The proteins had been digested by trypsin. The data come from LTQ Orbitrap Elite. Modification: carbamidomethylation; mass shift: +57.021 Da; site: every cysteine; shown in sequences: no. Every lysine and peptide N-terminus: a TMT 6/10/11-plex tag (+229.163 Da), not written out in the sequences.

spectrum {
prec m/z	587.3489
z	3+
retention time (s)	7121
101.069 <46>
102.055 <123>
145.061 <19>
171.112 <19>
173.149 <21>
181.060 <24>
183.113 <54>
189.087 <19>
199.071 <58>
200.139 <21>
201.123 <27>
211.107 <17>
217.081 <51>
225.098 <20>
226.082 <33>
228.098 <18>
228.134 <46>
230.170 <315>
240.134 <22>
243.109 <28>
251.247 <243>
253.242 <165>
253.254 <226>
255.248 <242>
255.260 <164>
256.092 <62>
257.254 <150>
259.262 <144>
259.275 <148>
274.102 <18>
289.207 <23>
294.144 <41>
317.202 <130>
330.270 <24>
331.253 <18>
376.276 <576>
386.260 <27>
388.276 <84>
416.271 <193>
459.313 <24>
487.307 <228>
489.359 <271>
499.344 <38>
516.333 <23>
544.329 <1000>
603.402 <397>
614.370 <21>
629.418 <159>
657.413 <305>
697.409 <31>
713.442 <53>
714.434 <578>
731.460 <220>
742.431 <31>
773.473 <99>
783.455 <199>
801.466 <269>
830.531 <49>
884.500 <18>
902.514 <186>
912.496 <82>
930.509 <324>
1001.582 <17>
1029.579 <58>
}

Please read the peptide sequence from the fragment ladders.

Precursor: m/z 587.3489; charge: 3+; neutral mass: 1759.025 Da.

Beginning at water plus a proton (19.018), read the y ions from the C-terminus:
y1 376.276: +357.258 = K(+229.16)
y2 489.359: +113.083 = L/I
y3 603.402: +114.043 = N
y4 731.460: +128.058 = Q
y5 830.531: +99.071 = V
Whole peptide (MH+) minus the last y ion: 929.50 = an unresolved gap

The b series is read from the N-terminus and starts from a proton (1.007):
b1 317.202: +316.195 = S with the terminal +229.16
b2 416.271: +99.069 = V
b3 487.307: +71.036 = A
b4 544.329: +57.022 = G
b5 657.413: +113.084 = L/I
b6 714.434: +57.021 = G
b7 801.466: +87.032 = S
b8 930.509: +129.043 = E
b9 1029.579: +99.070 = V

Sequence matched: SVAGIGSEVQNLK (theoretical mass 1759.025 Da). Telling L from I takes more than these masses.

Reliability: 0.99
Matched peaks: b4 = 544.329, b6 = 714.434, y1 = 376.276, y3 = 603.402, b8 = 930.509, intact tag = 230.170, b5 = 657.413, y2 = 489.359, b7 = 801.466, b3 = 487.307, y4 = 731.460, b7-H2O = 783.455, b2 = 416.271, a8 = 902.514, a5 = 629.418, b1 = 317.202, imm(E) = 102.055, a7 = 773.473, a2 = 388.276, b8-H2O = 912.496, int. GSE-H2O = 256.092, int. SE-H2O = 199.071, b9 = 1029.579, int. SE = 217.081, y5 = 830.531, int. VQ = 228.134, int. QN = 243.109, a3 = 459.313, a1 = 289.207, a4 = 516.333, int. VQ-CO = 200.139, int. VA = 171.112, int. GS = 145.061, int. SE-CO = 189.087, int. GSE = 274.102, a9 = 1001.582